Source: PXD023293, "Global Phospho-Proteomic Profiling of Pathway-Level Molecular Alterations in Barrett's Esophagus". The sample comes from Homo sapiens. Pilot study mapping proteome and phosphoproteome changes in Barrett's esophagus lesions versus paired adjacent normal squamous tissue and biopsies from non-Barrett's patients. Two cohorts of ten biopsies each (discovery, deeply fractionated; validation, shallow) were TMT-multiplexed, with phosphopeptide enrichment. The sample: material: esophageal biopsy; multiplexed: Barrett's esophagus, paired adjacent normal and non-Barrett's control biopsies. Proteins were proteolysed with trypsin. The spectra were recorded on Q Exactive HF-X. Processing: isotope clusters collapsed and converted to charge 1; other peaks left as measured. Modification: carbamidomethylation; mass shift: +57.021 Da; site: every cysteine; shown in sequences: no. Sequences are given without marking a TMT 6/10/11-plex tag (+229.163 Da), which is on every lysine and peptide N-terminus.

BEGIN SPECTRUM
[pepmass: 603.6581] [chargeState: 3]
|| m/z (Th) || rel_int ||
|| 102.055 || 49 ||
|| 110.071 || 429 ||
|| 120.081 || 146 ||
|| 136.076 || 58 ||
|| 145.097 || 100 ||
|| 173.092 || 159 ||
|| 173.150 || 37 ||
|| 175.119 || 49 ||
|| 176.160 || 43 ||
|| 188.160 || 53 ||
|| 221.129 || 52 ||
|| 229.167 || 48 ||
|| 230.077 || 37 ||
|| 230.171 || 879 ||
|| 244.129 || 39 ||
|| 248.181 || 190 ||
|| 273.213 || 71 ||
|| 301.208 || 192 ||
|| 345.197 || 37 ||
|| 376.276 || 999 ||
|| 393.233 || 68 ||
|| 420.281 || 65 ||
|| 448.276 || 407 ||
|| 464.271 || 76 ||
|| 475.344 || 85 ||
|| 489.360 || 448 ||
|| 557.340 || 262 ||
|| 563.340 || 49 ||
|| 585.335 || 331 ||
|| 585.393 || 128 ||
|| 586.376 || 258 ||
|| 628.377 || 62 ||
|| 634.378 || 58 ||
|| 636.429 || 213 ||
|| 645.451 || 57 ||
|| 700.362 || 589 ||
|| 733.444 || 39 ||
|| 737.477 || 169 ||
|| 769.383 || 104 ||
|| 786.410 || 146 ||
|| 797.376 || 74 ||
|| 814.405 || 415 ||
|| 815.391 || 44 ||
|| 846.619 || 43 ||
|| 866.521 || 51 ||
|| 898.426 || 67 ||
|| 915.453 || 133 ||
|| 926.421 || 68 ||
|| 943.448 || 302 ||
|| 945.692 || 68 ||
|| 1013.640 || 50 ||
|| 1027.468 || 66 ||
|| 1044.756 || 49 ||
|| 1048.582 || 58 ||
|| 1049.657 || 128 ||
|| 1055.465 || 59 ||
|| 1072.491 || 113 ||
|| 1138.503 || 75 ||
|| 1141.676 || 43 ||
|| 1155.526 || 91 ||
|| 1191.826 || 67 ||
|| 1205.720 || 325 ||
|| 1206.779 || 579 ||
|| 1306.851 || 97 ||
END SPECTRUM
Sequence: AFHDNEETFLK - 99%
PTMs: only the fixed ones | Elemental formula: C77[13C]8H127N17[15N]2O24 | Monoisotopic mass: 1807.9510 Da | Intensity explained: 65% | Neutral mass: 1807.952 Da | Specificity: one end was not made by the enzyme | Stretches of unproven order: none
Peaks accounted for: 102.06 = immonium E; 110.07 = immonium H; 120.08 = immonium F; 230.08 = int. DN; 230.17 = intact tag; 273.21 = a1; 301.21 = b1; 376.28 = y1; 420.28 = a2; 448.28 = b2; 489.36 = y2; 557.34 = a3; 585.34 = b3; 636.43 = y3; 700.36 = b4; 737.48 = y4; 786.41 = a5; 797.38 = b5-NH3; 814.41 = b5; 866.52 = y5; 915.45 = a6; 926.42 = b6-NH3; 943.45 = b6; 1055.47 = b7-NH3; 1072.49 = b7; 1155.53 = b8-H2O